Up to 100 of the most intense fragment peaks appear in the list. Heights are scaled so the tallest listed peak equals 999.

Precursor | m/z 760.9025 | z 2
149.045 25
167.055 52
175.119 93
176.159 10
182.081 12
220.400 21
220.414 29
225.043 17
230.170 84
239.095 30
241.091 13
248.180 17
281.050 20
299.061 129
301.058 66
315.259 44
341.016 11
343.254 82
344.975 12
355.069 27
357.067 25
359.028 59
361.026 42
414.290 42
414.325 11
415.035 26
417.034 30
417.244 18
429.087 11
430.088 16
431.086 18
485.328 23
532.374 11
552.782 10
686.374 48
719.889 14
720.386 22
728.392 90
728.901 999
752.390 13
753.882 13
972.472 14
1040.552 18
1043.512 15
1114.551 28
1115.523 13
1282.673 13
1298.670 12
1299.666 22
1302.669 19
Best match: [TMT6plex]-LAAM[Oxidation]QSQELER [90%]
Modified residues: a TMT 6/10/11-plex tag on the N-terminus and oxidation on M4
Mass error: +2.4 ppm
Backbone bonds with an ion: 5 of 10
Neutral mass: 1519.790 Da
Residues the ladder does not order: M4-E8, L9-E10
Fragment assignments: 175.119: y1; 417.244: y3; 343.254: b1; 414.290: b2; 485.328: b3; 972.472: y8-CH4SO; 1043.512: y9-CH4SO; 1114.551: y10-CH4SO; 1040.552: b8-CH4SO; 315.259: a1; 728.901: p-CH4SO^2; 752.390: p-NH3^2; 230.170: whole tag

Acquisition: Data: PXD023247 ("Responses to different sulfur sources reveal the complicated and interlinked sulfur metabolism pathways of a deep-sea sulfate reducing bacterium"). Species: Oceanidesulfovibrio marinus. The sample: run type: fraction series; strain: CS1; material: cells. Digested with trypsin. Instrument used: Q Exactive Plus. Fragmentation used: HCD.